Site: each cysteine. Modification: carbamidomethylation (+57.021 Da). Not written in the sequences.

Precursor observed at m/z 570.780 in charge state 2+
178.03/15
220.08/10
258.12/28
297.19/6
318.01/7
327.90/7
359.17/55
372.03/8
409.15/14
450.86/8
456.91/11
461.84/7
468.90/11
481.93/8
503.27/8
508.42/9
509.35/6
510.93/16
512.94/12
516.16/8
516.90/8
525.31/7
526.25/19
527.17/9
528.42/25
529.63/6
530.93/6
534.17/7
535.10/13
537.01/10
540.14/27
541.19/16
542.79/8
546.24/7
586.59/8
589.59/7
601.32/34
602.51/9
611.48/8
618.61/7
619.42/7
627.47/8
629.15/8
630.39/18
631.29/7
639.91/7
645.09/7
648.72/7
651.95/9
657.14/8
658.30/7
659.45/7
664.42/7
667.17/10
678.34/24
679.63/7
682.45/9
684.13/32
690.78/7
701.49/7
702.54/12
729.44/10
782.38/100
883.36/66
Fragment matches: 258.12 (y(3) +PAA), 359.17 (y(4) +T), 601.32 (y(6) +EI), 729.44 (y(7) +Q), 540.14 (b(5)), 782.38 (b(7) +EI), 883.36 (b(8) +T), 602.51 (y(6) 13C)
Shortlist: {"DQPAQEITPAA": 0.90}
Formula: C48H77N13O19
Calculated mass: 1139.5459 Da
Share of listed intensity explained: 37%
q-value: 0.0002
Protein match: ATP-dependent RNA helicase uap56 (uap56, O13792)
Location: 20-30
Residues whose order the peaks leave open: D1-A4, E6-I7, P9-A11

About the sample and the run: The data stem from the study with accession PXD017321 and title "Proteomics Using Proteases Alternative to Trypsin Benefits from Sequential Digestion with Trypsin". Species sampled: Schizosaccharomyces pombe OY26. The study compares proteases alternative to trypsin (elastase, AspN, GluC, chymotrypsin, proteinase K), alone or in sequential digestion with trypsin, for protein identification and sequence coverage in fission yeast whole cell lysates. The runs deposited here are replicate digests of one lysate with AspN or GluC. Conditions of this sample: strain: oy26; material: whole cell lysate; extract: in-gel digest with AspN. Proteins were subjected to digestion with Asp-N. How were the spectra acquired? On LTQ Orbitrap Elite, using CID. MS2 resolution: low (0.5 m/z tolerance).